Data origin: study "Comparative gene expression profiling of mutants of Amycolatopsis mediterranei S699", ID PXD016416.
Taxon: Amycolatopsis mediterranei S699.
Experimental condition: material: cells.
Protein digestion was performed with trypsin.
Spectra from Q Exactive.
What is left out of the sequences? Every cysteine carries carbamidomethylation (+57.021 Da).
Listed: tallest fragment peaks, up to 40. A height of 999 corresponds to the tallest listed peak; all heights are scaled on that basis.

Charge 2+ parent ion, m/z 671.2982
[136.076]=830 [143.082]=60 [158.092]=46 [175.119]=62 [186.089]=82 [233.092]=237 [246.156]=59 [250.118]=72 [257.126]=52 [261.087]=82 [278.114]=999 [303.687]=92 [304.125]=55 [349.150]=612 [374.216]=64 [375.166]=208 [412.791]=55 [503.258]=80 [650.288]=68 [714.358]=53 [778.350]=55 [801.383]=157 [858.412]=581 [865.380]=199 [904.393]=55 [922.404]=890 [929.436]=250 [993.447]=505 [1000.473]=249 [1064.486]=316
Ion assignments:
175.119  y1 +R
246.156  y2 +A
374.216  y3 +Q
503.258  y4 +E
650.288  y5 +M(ox)
778.350  y6 +Q
865.380  y7 +S
922.404  y8 +G
993.447  y9 +A
1064.486  y10 +A
278.114  b2 +YN
349.150  b3 +A
158.092  y1-NH3
801.383  y7-CH4SO
858.412  y8-CH4SO
904.393  y8-H2O
261.087  b2-NH3
250.118  a2
143.082  AA internal
186.089  NA internal
257.126  NAA internal
136.076  imm(Y)
Potential peptides:
* YNAAGSQM(ox)EQAR [near certain]
Mods: oxidation on M8
Elemental formula: C53H84N18O21S
Monoisotopic mass: 1340.5779 Da
Precursor error: +2.9 ppm
Backbone bonds with an ion: 10 of 11
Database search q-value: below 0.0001
Source protein: DUF1542 domain-containing protein (RAM_34930, A0A9R0UBW7)
Protein positions: 72-83
Protein's organism: Amycolatopsis mediterranei
Observed mass: 1340.582 Da